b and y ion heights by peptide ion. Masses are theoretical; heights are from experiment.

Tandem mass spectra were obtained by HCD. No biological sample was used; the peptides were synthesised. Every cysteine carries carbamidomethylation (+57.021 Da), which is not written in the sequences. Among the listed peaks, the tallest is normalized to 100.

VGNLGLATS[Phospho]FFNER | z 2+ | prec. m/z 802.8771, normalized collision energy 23
175.119 [18] y1
271.140 [35] b3
304.162 [7] y2
384.224 [34] b4
418.204 [17] y3
441.246 [16] b5
554.330 [26] b6
565.273 [12] y4
611.269 [5] y10++
625.367 [19] b7
667.811 [38] y11++
712.341 [13] y5
724.832 [22] y12++
879.340 [33] y6
980.387 [42] y7
1051.424 [100] y8
1164.509 [26] y9
1221.530 [75] y10
1334.614 [8] y11

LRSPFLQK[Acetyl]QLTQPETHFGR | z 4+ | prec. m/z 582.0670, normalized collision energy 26
175.119 [3] y1
232.140 [7] y2
270.192 [3] b2
309.161 [3] y5++
357.224 [8] b3
357.719 [11] b6++
379.209 [10] y3
421.748 [11] b7++
422.209 [47] y7++
486.238 [8] y8++
495.260 [19] y12+++
506.801 [53] b8++
516.268 [8] y4
536.762 [35] y9++
537.946 [8] y13+++
570.318 [3] b14+++
570.830 [14] b9++
575.641 [4] y14+++
593.304 [57] y10++
601.346 [65] b5
617.315 [9] y5
627.372 [7] b10++
657.333 [48] y11++
714.430 [57] b6
742.386 [55] y12++
806.416 [10] y13++
842.488 [46] b7
843.411 [100] y7
971.469 [12] y8
1012.594 [11] b8
1072.517 [15] y9
1140.652 [7] b9
1185.601 [3] y10

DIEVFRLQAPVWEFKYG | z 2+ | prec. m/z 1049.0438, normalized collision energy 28
229.118 [10] b2
239.103 [9] y2
358.161 [18] b3
367.198 [56] y3
457.229 [11] b4
513.258 [6] y8++
514.266 [50] y4
536.793 [4] b9++
585.319 [6] b10++
604.298 [4] b5
643.309 [19] y5
727.893 [14] b12++
760.399 [15] b6
792.414 [21] b13++
829.388 [25] y6
865.949 [9] b14++
870.467 [12] y14++
873.483 [11] b7
929.996 [8] b15++
934.988 [6] y15++
991.530 [20] y16++
1001.541 [49] b8
1011.528 [100] b16++
1025.509 [31] y8
1072.579 [99] b9
1096.546 [10] y9
1268.700 [39] b11
1454.779 [16] b12
1583.822 [9] b13

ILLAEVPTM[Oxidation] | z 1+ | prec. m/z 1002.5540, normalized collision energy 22
340.259 [1] b3
364.154 [100] y3
411.297 [2] b4
463.222 [12] y4
540.339 [14] b5
592.265 [2] y5
639.408 [57] b6
663.302 [2] y6
736.460 [1] b7
776.386 [2] y7
837.508 [1] b8

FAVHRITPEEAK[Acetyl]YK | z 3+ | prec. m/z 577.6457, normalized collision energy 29
147.113 [15] y1
219.113 [59] b2
306.174 [5] b5++
310.176 [20] y2
362.716 [15] b6++
413.240 [36] b7++
453.732 [52] y7++
480.282 [5] y3
504.256 [6] y8++
526.288 [11] b9++
551.319 [14] y4
611.341 [11] b5
638.848 [22] y10++
680.361 [22] y5
707.378 [97] y11++
711.380 [3] b12++
724.425 [3] b6
756.912 [100] y12++
792.431 [45] y13++
809.404 [11] y6
825.473 [22] b7
906.457 [60] y7
1007.504 [6] y8

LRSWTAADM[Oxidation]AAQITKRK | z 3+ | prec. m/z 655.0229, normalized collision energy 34
147.113 [64] y1
270.192 [5] b2
303.214 [12] y2
322.679 [5] b5++
323.224 [5] y5++
387.253 [7] y6++
422.772 [15] y7++
431.309 [10] y3
451.230 [24] b8++
458.290 [8] y8++
524.748 [22] b9++
531.808 [10] y9++
532.357 [61] y4
543.304 [14] b4
560.266 [7] b10++
589.322 [8] y10++
644.352 [25] b5
645.441 [71] y5
715.389 [44] b6
773.499 [81] y6
786.426 [29] b7
844.536 [56] y7
901.453 [100] b8
915.573 [32] y8
1048.488 [10] b9
1119.525 [10] b10
1190.562 [8] b11
1318.621 [7] b12

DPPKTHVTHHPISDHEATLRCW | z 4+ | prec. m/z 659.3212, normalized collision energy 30
205.097 [3] y1
213.087 [13] b2
365.128 [3] y2
468.224 [2] y7++
483.253 [2] b13+++
495.570 [3] y12+++
507.262 [3] b9++
521.229 [6] y3
536.753 [16] y8++
541.256 [18] y13+++
567.281 [13] b15+++
575.791 [11] b10++
586.943 [8] y14+++
610.296 [16] b16+++
620.625 [5] y15+++
633.975 [6] b17+++
634.313 [18] y4
637.783 [8] y10++
653.648 [3] y16+++
676.341 [5] b6
694.325 [5] y11++
699.334 [6] y17+++
724.376 [23] b13++
733.017 [15] y18+++
735.361 [31] y5
742.851 [100] y12++
775.715 [10] y19+++
781.889 [11] b14++
806.398 [56] y6
808.066 [79] y20+++
811.381 [15] y13++
850.419 [3] b15++
876.457 [2] b8
879.910 [3] y14++
930.434 [5] y15++
935.440 [19] y7
979.968 [3] y16++
1013.516 [3] b9
1048.498 [2] y17++
1072.499 [3] y8
1274.558 [3] y10
1484.695 [3] y12

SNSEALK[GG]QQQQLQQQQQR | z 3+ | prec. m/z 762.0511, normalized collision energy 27
175.119 [17] y1
202.082 [60] b2
289.114 [18] b3
303.178 [22] y2
408.210 [5] y6++
418.157 [10] b4
431.236 [36] y3
464.752 [8] y7++
489.194 [18] b5
528.781 [5] y8++
550.770 [4] b9++
559.295 [50] y4
592.810 [8] y9++
602.278 [12] b6
614.799 [5] b10++
656.839 [9] y10++
678.829 [10] b11++
687.353 [78] y5
720.869 [14] y11++
735.371 [8] b12++
799.400 [7] b13++
815.412 [100] y6
841.938 [75] y12++
844.416 [25] b7
898.480 [45] y13++
928.496 [66] y7
933.998 [58] y14++
972.474 [13] b8
998.520 [26] y15++
1042.036 [51] y16++
1056.554 [45] y8
1100.533 [9] b9
1184.613 [17] y9
1228.592 [9] b10
1312.672 [13] y10
1440.730 [12] y11

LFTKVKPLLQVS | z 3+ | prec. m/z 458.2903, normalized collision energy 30
106.050 [100] y1
205.118 [36] y2
261.160 [59] b2
362.207 [9] b3
407.763 [1] b7++
464.305 [10] b8++
490.302 [4] b4
506.332 [7] y9++
520.847 [11] b9++
584.876 [22] b10++
589.371 [15] b5
630.390 [1] y11++
634.410 [4] b11++
656.398 [2] y6
717.466 [4] b6
784.493 [1] y7
814.519 [3] b7
927.603 [14] b8
1040.687 [5] b9
1168.745 [2] b10

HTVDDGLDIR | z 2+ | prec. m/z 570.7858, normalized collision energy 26
175.119 [5] y1
239.114 [42] b2
288.203 [100] y2
338.182 [4] b3
453.209 [5] b4
568.236 [9] b5
573.336 [14] y5
688.362 [9] y6
738.342 [2] b7
803.389 [14] y7
853.369 [52] b8
902.458 [44] y8
966.453 [2] b9
1003.505 [32] y9